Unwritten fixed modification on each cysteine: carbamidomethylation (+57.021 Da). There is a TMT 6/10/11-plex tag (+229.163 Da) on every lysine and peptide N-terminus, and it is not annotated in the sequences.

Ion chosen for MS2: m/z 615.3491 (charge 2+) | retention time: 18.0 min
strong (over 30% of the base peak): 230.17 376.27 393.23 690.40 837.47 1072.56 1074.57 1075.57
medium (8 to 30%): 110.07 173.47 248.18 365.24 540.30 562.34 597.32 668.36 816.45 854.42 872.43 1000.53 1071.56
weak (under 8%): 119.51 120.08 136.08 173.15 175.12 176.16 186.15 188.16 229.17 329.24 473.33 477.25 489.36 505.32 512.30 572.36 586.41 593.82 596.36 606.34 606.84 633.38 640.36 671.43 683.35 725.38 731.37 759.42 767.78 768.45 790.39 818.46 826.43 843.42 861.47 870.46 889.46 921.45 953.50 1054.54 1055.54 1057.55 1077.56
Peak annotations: 120.08: immonium F, 136.08: immonium Y, 230.17: whole tag, 365.24: a1, 376.27: y1, 393.23: b1, 505.32: y2, 512.30: a2, 540.30: b2, 562.34: y3, 597.32: b3, 606.34: p-H2O++, 606.84: p-NH3++, 633.38: y4, 640.36: a4, 668.36: b4, 690.40: y5, 725.38: b5, 826.43: a6, 837.47: y6, 854.42: b6
Best match: YFGAGEK - firm, 99%
PTMs: only the fixed ones | Molecular formula: C52[13C]8H90N10[15N]2O15 | Theoretical neutral mass: 1228.6858 Da | Share of listed intensity explained: 46% | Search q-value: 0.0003 | Protein: Putative carbohydrate transmembrane transporter protein (CTHT_0027350, G0S741) | Species: Chaetomium thermophilum | Observed mass: 1228.684 Da | Residues whose order the peaks leave open: none

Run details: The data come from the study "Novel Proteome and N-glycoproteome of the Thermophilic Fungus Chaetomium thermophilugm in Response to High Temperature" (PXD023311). Source species: Thermochaetoides thermophila. Recorded for this sample: strain: CGMCC 3.17990; material: mycelium; medium: CCM medium; time: 3 days growth; temperature: 30, 50 and 55 °C mixed in one TMT set; fraction: 7. Digestion protease: trypsin. The fragmentation method was HCD, and the measurements were made on Q Exactive Plus.